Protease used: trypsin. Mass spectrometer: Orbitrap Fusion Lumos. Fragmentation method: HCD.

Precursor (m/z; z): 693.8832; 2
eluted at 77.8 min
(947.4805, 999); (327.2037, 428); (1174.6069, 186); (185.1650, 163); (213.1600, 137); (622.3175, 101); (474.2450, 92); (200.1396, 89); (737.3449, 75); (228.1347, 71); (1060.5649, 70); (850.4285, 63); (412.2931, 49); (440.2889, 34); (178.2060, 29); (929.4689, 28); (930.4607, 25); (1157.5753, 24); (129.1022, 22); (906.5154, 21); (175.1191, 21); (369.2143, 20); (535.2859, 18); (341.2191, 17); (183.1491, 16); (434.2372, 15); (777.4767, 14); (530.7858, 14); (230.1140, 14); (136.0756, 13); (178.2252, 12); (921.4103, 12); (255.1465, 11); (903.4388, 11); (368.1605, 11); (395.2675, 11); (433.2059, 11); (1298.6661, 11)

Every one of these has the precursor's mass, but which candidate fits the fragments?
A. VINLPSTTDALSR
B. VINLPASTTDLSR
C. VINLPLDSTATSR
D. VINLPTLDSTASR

Option C.

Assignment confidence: 0.99
Fragment matches:
- y1, 175.1191
- y4, 434.2372
- y5, 535.2859
- y6, 622.3175
- y7, 737.3449
- y8, 850.4285
- y9, 947.4805
- y9(2+), 474.2450
- y10, 1060.5649
- y10(2+), 530.7858
- y11, 1174.6069
- b2, 213.1600
- b3, 327.2037
- b4, 440.2889
- y9-H2O, 929.4689
- y9-NH3, 930.4607
- y11-NH3, 1157.5753
- a2, 185.1650
- a4, 412.2931
- int IN-CO, 200.1396
- int IN, 228.1347
- int INL, 341.2191